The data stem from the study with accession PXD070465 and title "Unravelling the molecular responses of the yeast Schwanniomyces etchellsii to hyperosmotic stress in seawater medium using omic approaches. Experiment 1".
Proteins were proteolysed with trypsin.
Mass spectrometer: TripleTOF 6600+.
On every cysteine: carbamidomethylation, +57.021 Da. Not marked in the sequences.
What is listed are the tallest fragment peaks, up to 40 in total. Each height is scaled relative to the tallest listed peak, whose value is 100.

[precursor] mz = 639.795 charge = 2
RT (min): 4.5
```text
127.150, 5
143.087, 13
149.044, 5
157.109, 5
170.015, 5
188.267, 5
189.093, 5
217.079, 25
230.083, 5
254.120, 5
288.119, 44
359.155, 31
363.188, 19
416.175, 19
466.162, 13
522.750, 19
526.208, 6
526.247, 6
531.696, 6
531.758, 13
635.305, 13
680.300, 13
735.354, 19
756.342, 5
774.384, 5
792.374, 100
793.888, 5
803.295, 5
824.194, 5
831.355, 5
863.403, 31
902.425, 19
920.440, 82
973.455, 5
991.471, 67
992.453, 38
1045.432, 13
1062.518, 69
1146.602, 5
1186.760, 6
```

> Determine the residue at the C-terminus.
Lysine [K].

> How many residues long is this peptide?
Residue count: 14.

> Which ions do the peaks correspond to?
{"y3": 363.19, "y7": 735.35, "y8": 792.37, "y9": 863.40, "y10": 920.44, "y11": 991.47, "y12": 1062.52, "y12++": 531.76, "b2": 217.08, "b3": 288.12, "b4": 359.16, "b5": 416.18, "b12": 1045.43, "y10-H2O": 902.43, "y11-H2O": 973.46, "y12-H2O++": 522.75}

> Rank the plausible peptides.
SEAAGAGTAAEESK, 99%

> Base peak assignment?
The peak at m/z 792.374 is assigned to y8, which represents the last 8 residues (GTAAEESK), charge 1+.

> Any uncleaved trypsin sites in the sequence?
Zero missed sites.

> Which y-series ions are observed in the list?
y3, y7, y8, y9, y10, y11 and y12.

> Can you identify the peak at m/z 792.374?
The peak at m/z 792.374 is the ion y8, which here means the last 8 residues (GTAAEESK), charge 1+.